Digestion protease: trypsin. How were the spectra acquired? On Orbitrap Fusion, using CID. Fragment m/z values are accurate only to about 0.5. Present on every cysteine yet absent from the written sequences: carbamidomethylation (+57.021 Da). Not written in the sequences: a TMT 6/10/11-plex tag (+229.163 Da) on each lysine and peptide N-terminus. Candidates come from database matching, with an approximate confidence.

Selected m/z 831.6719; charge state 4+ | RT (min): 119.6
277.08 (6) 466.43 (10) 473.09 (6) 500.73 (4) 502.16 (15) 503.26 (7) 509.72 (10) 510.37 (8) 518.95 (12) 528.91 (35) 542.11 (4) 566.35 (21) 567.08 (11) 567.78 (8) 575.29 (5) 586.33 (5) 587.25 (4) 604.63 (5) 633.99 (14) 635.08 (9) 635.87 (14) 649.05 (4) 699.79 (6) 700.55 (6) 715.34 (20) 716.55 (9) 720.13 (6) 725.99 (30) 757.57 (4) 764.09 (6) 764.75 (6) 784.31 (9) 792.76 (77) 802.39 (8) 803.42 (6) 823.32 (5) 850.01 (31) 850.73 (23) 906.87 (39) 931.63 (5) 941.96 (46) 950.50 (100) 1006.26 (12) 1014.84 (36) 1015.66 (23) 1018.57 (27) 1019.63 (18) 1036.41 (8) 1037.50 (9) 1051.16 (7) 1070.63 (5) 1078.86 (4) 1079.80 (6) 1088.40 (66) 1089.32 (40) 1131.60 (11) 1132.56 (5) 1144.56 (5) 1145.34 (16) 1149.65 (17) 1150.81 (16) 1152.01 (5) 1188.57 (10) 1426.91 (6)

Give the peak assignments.
* 502.16 = y(4)
* 699.79 = y(9)++
* 764.09 = y(10)++ +Q
* 850.01 = y(12)++ +DG
* 906.87 = y(13)++ +I
* 633.99 = y(14)+++ +S
* 1014.84 = y(15)++ +E
* 1088.40 = y(16)++ +F
* 725.99 = y(16)+++
* 1144.56 = y(17)++ +I
* 1188.57 = y(18)++ +S
* 473.09 = b(2) +QD
* 586.33 = b(3) +I
* 715.34 = b(4) +E
* 802.39 = b(5) +S
* 1036.41 = b(7) +FS
* 518.95 = b(7)++
* 1149.65 = b(8) +I
* 784.31 = b(5)-H2O
* 1018.57 = b(7)-H2O
* 1131.60 = b(8)-H2O
* 567.08 = y(12)+++ or y(7)++
* 792.76 = y(18)+++ or y(11)++
* 1019.63 = b(7)-H2O 13C
* 1150.81 = b(8) 13C

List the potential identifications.
QDIESFSIFESIDGQEHCLKPTER [almost certain]

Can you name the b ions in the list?
b2, b3, b4, b5, b7 and b8.

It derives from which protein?
FERM domain-containing protein (PAPYR_3103, A0ABQ8UT07), residues 39 to 62.

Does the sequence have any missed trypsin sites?
None were missed.

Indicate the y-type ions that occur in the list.
y4, y9, y10, y12, y13, y14, y15, y16, y17 and y18.